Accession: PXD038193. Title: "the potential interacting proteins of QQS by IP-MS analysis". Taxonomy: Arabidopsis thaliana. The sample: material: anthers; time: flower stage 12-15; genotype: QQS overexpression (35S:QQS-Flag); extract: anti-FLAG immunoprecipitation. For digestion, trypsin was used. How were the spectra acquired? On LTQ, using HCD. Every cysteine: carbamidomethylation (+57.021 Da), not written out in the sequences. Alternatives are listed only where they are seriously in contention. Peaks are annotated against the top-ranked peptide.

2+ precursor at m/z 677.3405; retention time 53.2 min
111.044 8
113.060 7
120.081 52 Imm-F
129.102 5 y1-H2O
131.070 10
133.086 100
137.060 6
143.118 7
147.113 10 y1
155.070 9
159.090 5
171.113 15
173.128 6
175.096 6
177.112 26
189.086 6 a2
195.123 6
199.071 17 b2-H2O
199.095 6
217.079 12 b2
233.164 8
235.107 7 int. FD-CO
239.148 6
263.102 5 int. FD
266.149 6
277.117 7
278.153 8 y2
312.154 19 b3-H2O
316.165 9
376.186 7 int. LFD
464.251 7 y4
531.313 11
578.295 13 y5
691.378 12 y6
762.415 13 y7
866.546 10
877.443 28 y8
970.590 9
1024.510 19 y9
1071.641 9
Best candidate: ESLFDAINSVMK [confident]
PTMs: none | Chemical formula: C59H96N14O20S | Calculated mass: 1352.6646 Da | Precursor mass error: +1.4 ppm | Matched intensity: 45% | From protein: UDP-glycosyltransferase 79B2 (UGT79B2, Q9T080) | Protein positions: 395-406 | Observed mass: 1352.666 Da